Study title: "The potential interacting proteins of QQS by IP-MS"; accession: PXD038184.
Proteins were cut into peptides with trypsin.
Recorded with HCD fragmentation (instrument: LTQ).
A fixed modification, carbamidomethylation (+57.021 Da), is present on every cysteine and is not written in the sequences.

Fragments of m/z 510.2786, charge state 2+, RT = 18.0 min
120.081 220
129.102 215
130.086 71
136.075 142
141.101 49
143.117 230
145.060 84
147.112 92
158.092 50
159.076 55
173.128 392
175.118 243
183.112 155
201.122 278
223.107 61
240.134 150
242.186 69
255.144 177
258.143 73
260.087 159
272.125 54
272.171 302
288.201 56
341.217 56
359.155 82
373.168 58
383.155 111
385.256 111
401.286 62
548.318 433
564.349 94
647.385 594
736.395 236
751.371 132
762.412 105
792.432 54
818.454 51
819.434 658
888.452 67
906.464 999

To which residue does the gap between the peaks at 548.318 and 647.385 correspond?
The gap comes to 99.067. The residue that fits is valine (V), residue mass 99.068.

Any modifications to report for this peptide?
No modifications to list.

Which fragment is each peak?
136.08 is immonium Y, 145.06 is internal-SG, 158.09 is y(1)-NH3, 173.13 is a(2), 175.12 is y(1), 183.11 is b(2)-H2O, 201.12 is b(2), 240.13 is b(3)-H2O, 255.14 is y(2)-NH3, 258.14 is b(3), 260.09 is internal-SGD, 272.13 is internal-GDV, 272.17 is y(2), 359.16 is internal-SGDV, 373.17 is b(4), 385.26 is y(3), 548.32 is y(4), 647.39 is y(5), 762.41 is y(6), 819.43 is y(7), 888.45 is y(8)-H2O, 906.46 is y(8)

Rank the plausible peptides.
  ISGDVYIPR 99%

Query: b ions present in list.
b2, b3 and b4.

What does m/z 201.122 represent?
That's b(2) at m/z 201.122, in other words the first 2 residues (IS), charge 1+.